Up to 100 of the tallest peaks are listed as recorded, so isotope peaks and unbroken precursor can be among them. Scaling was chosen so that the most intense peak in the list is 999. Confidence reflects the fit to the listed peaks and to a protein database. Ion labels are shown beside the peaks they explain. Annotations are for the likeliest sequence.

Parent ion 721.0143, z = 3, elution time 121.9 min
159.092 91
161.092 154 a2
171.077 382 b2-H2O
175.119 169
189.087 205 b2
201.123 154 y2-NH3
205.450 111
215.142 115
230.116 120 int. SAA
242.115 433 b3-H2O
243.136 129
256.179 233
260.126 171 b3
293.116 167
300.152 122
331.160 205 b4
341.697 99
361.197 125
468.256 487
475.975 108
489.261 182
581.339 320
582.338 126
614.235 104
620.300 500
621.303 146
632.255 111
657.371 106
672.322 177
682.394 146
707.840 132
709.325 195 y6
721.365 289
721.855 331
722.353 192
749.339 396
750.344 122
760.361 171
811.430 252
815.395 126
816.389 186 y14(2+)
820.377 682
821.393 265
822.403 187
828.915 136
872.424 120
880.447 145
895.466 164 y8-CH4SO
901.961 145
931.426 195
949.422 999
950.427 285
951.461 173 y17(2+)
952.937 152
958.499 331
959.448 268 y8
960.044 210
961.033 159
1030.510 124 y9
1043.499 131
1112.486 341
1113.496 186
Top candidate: TSAAAQLDELMAHLSEM[+15.9949]QAK [probable, 90%]
Elemental formula: C89H149N25O33S2 | Share of listed intensity explained: 22% | Bonds covered: 7 of 19 | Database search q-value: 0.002 | Protein: Leupaxin (Lpxn, Q99N69) | Protein positions: 87-106 | Organism: Mus musculus | Measured neutral mass: 2160.021 Da | Order not shown by the fragments: T1-S2, A5-Q6, L7-M11, H13-L14, S15-K20

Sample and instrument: organism=Mus musculus. Proteolysis was carried out with trypsin. The instrument in this experiment was Orbitrap Exploris 480; ions were fragmented by HCD.